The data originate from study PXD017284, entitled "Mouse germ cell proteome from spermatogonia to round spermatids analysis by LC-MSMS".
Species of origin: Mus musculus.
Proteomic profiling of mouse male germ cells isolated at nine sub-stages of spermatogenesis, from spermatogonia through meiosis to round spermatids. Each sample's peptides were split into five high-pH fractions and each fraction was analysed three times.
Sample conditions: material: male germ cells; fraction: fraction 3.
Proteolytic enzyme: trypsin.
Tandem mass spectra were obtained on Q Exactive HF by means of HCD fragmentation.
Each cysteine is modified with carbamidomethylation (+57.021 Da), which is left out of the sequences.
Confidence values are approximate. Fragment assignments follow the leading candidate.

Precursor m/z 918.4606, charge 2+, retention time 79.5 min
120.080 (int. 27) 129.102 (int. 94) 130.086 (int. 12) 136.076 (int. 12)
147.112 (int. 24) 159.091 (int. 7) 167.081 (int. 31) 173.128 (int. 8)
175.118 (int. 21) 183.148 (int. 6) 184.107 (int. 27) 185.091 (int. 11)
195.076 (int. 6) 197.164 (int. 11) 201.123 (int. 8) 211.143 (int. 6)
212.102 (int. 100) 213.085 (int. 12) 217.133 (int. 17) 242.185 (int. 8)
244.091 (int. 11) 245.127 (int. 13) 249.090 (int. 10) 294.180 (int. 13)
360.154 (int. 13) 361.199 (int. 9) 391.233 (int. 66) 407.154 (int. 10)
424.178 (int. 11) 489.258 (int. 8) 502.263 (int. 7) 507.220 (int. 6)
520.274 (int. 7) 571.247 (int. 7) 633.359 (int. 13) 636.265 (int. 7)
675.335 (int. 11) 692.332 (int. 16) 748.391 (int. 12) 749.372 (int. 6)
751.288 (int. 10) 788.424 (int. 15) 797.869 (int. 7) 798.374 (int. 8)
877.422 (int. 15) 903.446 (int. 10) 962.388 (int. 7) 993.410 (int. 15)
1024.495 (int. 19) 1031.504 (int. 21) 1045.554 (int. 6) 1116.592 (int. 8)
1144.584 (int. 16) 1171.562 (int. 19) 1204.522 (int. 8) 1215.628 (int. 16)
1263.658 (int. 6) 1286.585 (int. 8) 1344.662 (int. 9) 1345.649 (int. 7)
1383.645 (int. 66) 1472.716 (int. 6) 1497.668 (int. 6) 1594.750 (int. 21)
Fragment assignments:
mz,ion
129.102,y(1)-H2O
391.233,y(3)
1383.645,y(11)
120.080,immonium F
147.112,y(1)
1594.750,y(13)
1171.562,y(9)
1024.495,y(8)
692.332,y(11)²⁺
877.422,y(7)
633.359,y(5)
294.180,y(2)
360.154,internal-PDF
748.391,y(6)
130.086,y(1)-NH3
424.178,internal-PNPD
751.288,internal-PDFFED
798.374,y(13)²⁺ isotope
242.185,b(2)
1286.585,y(10)
502.263,y(4)-H2O
797.869,y(13)²⁺
571.247,internal-PNPDF
636.265,internal-PDFFE
520.274,y(4)
507.220,internal-PDFF
1497.668,y(12)
Ranked matches:
  KIPNPDFFEDLEPFK (99%)
Modified residues: none; Chemical formula: C88H126N18O25; Calculated mass: 1834.9142 Da; Precursor mass error: -4.1 ppm; Matched intensity: 51%; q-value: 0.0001; Protein match: Calnexin (Canx, P35564); Residues: 402-416; Taxon: Mus musculus; Precursor neutral mass: 1834.907 Da; Order not fixed by the main ion series: K1-I2